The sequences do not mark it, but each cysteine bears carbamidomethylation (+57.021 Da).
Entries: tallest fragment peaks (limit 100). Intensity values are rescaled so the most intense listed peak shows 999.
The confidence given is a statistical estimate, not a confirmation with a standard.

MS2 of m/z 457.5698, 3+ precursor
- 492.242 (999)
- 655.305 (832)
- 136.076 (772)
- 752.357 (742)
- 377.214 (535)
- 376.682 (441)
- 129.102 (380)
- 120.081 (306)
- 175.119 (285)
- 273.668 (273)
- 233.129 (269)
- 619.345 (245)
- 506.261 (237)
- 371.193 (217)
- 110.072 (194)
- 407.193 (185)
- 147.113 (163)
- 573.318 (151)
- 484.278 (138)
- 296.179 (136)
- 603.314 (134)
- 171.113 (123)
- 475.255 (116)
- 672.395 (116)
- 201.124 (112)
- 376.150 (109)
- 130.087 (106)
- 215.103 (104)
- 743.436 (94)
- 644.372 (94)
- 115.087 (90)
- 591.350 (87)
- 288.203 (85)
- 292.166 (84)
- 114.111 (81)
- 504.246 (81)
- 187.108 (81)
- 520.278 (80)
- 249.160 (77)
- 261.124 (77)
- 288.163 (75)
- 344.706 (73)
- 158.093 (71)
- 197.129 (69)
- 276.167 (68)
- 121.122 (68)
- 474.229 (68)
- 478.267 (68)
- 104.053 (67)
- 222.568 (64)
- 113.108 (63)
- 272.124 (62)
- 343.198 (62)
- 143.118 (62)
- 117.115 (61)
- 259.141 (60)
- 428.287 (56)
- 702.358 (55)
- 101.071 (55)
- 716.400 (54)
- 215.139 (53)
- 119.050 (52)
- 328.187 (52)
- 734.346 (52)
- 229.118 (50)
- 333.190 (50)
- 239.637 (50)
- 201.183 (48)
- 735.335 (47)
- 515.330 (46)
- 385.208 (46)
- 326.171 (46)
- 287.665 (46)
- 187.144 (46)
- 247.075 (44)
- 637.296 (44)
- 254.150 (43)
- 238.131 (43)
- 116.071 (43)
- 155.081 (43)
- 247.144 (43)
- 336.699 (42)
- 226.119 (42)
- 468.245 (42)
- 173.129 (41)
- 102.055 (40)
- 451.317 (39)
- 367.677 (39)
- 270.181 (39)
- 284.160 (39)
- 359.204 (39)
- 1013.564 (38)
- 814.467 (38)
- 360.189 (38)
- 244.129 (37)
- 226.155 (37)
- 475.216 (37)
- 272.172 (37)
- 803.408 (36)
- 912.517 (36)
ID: YKDVLPYDTTR
Chance of being right: 98%
Modified residues: none
Chemical formula: C62H95N15O20
Precursor error: -0.2 ppm
Bonds covered: 9 of 10
Source protein: Tyrosine-protein phosphatase non-receptor type 3 (PTPN3, P26045)
Taxon: Homo sapiens
Order taken from the database: Y1-K2
Annotated peaks:
Y immonium: 136.076
y1-NH3: 158.093
y1: 175.119
int(DV-CO): 187.108
int(DV): 215.103
int(PY-CO): 233.129
int(KD): 244.129
y2-NH3: 259.141
int(PY): 261.124
y2: 276.167
b2: 292.166
int(DVL): 328.187
int(KDV): 343.198
y3-H2O: 359.204
y3-NH3: 360.189
y6-H2O(2+): 367.677
int(PYD): 376.150
y6(2+): 376.682
y3: 377.214
b3: 407.193
y4-H2O: 474.229
y4-NH3: 475.216
a4: 478.267
y4: 492.242
b4: 506.261
a5: 591.350
b5: 619.345
y5-H2O: 637.296
y5: 655.305
b6: 716.400
y6-H2O: 734.346
y6-NH3: 735.335
y6: 752.357

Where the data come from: Sample: Homo sapiens. Digestion enzyme: trypsin. Precursor fragmentation: HCD.